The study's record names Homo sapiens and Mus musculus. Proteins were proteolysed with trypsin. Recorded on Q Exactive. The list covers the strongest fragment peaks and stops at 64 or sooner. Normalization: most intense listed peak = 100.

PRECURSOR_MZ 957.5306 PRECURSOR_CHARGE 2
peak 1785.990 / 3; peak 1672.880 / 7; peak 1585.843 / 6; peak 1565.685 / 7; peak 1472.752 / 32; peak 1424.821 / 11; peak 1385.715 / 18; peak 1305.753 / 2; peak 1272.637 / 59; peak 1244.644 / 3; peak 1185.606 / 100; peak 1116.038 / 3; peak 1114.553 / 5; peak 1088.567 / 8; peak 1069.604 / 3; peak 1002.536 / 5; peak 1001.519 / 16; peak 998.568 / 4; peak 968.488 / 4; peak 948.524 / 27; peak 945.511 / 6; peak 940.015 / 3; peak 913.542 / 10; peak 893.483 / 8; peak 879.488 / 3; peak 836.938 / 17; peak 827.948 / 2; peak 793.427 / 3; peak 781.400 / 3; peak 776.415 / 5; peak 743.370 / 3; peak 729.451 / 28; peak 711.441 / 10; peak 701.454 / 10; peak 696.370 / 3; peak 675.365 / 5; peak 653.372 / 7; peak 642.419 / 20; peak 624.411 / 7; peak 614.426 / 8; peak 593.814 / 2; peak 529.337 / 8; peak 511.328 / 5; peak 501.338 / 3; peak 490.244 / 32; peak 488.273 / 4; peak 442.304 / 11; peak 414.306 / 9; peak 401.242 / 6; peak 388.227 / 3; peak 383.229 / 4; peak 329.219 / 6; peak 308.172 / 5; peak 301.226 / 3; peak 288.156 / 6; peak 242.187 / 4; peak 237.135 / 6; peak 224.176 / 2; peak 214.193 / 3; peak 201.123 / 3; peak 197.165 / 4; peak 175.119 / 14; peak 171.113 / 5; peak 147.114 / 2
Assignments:
175.12 y1
490.24 y4
675.37 y6
776.42 y7
1001.52 y9
1088.57 y10
1185.61 y11
1272.64 y12
1385.72 y13
1472.75 y14
1585.84 y15
793.43 y15 2+
1672.88 y16
836.94 y16 2+
893.48 y17 2+
242.19 b2
329.22 b3
442.30 b4
529.34 b5
642.42 b6
729.45 b7
913.54 b9
1424.82 b14
827.95 y16-H2O 2+
224.18 b2-H2O
511.33 b5-H2O
624.41 b6-H2O
711.44 b7-H2O
214.19 a2
301.23 a3
414.31 a4
501.34 a5
614.43 a6
701.45 a7
948.52 precursor-H2O 2+
201.12 internal-LS
288.16 internal-SLS
401.24 internal-LSLS
Best hit: KLSLSLSPSPQTGKPSMR (prob. 99%)
Precursor mass error: +3.2 ppm
Share of listed intensity explained: 84%
Cleavages seen: 13 of 17
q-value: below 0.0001
From protein: Sperm-associated antigen 5 (SPAG5, Q96R06)
Location: 6-23
Stretches of unproven order: P10-Q11, G13-K14, P15-M17